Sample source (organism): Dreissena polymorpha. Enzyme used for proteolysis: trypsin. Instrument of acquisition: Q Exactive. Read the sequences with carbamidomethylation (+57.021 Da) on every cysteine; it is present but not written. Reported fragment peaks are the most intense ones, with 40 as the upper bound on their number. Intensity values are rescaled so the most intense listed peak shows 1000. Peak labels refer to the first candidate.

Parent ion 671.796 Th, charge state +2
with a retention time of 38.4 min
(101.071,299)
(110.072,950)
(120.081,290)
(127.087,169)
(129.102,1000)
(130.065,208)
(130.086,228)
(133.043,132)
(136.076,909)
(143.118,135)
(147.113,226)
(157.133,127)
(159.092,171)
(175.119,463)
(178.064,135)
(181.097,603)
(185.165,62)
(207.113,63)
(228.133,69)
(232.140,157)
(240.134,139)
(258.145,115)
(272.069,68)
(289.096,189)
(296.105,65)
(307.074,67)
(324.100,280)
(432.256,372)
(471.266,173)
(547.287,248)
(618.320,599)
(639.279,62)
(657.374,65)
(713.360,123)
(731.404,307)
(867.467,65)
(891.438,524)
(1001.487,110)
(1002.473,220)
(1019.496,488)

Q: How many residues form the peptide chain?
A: The peptide is 11 residues long.

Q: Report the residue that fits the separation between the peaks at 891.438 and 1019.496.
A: The step is 128.058; glutamine (Q) has residue mass 128.059 and matches it.

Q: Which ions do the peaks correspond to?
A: y1 = 175.119; y2 = 232.140; y4 = 432.256; y5 = 547.287; y6 = 618.320; y7 = 731.404; y8 = 891.438; y9 = 1019.496; b2 = 324.100; y9-H2O = 1001.487; y9-NH3 = 1002.473; a2 = 296.105; int. TVG-H2O = 240.134; int. TVG = 258.145; int. CQ = 289.096; immonium Q = 101.071; immonium C(cam) = 133.043; immonium Y = 136.076

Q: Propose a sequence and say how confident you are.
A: YCQCIADTVGR 99%